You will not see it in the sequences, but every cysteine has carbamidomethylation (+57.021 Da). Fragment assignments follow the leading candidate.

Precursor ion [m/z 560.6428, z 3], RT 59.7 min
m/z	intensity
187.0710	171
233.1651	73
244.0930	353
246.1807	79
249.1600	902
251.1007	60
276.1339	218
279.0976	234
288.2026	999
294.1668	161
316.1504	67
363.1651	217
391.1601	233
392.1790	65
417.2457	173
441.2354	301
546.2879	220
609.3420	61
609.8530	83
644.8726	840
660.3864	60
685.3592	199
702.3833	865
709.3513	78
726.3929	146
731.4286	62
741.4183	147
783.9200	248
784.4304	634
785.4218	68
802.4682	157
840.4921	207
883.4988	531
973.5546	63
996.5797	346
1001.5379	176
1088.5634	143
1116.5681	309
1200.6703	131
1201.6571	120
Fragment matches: 187.07 is DA internal; 244.09 is DAG internal; 249.16 is a2; 251.10 is YD-CO internal; 276.13 is AGF internal; 279.10 is YD internal; 288.20 is y2; 391.16 is DAGF internal; 392.18 is b3; 417.25 is y3; 546.29 is y4; 609.34 is y10++; 644.87 is y11++; 685.36 is y5-NH3; 702.38 is y5; 783.92 is y13++; 784.43 is y6-NH3; 883.50 is y7-NH3; 996.58 is y8-NH3; 1200.67 is y10-NH3
Proposed sequence: LYDAGFIVVREELR (99%)
Mods: none; Chemical formula: C77H122N20O22; Calculated monoisotopic mass: 1678.9043 Da; Error: +1.4 ppm; Protein: Uncharacterized protein (LMXM_13_1050, E9APC9); Protein positions: 44-57

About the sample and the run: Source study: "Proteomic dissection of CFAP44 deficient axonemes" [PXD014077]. The sample was taken from Leishmania mexicana MHOM/GT/2001/U1103. Sample details: strain: MHOM/GT/2001/U1103 Cas9 T7; material: flagellar skeletons (axonemes) of promastigotes; genotype: parental (Cas9 T7); extract: detergent- and salt-insoluble flagellar skeleton fraction. The digest was prepared with trypsin. Note that the data were acquired on Q Exactive with HCD fragmentation.